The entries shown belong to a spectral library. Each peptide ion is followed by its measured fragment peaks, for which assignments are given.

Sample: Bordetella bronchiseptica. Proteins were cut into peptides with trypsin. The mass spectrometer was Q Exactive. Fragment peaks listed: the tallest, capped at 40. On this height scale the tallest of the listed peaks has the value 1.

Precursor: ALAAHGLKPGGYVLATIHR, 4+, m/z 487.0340
<peaks>
104.448	0.17
110.072	0.93 imm H
120.081	1.00
129.102	0.49
136.076	0.32 imm Y
143.118	0.17 internal GL-CO
155.081	0.16 internal PG
157.134	0.97 a2
158.093	0.13 y1-NH3
171.113	0.13 internal GL
175.119	0.68 y1
185.129	0.54 b2
187.144	0.13
195.088	0.13 internal HG
199.180	0.20
201.123	0.12
212.103	0.17 internal PGG
219.149	0.33
227.175	0.12
256.166	0.19 b3
312.178	0.48 y2
337.162	0.11 internal AAHG
347.173	0.26
375.166	0.19 internal PGGY
417.794	0.11
425.261	0.34 y3
436.266	0.12 internal HGLK
446.243	0.12
450.244	0.11
474.234	0.16 internal PGGYV
489.249	0.17
521.286	0.15 b6
526.310	0.61 y4
597.346	0.86 y5
604.353	0.12
608.276	0.29
634.364	0.14 b7
657.804	0.13
710.431	0.51 y6
746.386	0.17
</peaks>
Conf.: firm, 99%